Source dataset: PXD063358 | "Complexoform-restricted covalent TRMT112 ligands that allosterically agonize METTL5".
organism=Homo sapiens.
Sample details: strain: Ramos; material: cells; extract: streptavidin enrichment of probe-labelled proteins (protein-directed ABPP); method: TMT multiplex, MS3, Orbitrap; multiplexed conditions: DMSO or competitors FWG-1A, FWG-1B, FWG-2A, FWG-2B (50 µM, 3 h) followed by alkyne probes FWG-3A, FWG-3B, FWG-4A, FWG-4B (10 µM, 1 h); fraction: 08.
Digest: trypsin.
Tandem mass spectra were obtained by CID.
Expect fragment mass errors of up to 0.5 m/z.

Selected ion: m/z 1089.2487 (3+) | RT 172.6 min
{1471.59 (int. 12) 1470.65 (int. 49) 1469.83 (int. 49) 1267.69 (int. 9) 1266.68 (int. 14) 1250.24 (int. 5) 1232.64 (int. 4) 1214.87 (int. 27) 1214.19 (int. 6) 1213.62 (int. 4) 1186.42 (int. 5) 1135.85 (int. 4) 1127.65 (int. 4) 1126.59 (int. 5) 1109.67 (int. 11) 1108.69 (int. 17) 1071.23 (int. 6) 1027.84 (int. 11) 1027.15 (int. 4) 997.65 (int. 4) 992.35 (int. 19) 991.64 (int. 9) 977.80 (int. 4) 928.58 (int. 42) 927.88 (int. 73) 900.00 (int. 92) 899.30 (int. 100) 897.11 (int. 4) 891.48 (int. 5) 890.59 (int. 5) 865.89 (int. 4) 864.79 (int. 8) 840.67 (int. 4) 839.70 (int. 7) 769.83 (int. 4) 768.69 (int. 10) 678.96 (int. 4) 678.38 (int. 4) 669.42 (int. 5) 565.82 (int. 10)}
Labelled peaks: y2 +NK(tmtpro) at 565.82 | y4 +WL at 864.79 | y5 +L at 977.80 | y14^2 at 899.30 | y15^2 +G at 927.88 | y16^2 +Q at 991.64 | y17^2 +A at 1027.15 | b8 at 669.42 | b9 +V at 768.69 | b10 +A at 839.70 | b12 +GT at 997.65 | b17 at 1469.83 | b13-H2O at 1108.69 | b9 13C at 769.83 | b10 13C at 840.67 | y4 13C at 865.89 | b13-H2O 13C at 1109.67 | b17 13C at 1470.65
Sequence: (ac)-AATAVAAAVAGTESAQGPPGPAASLELWLNK(tmtpro)
Chance of being right: 0.90
PTMs: acetylation on the N-terminus and a TMTpro tag on K31; Chemical formula: C139[13C]7H234N36[15N]2O46; Precursor mass error: -2.2 ppm; Protein match: ADP-ribosylation factor-binding protein GGA2 (GGA2, Q9UJY4); Residues: 2-32; Species: Homo sapiens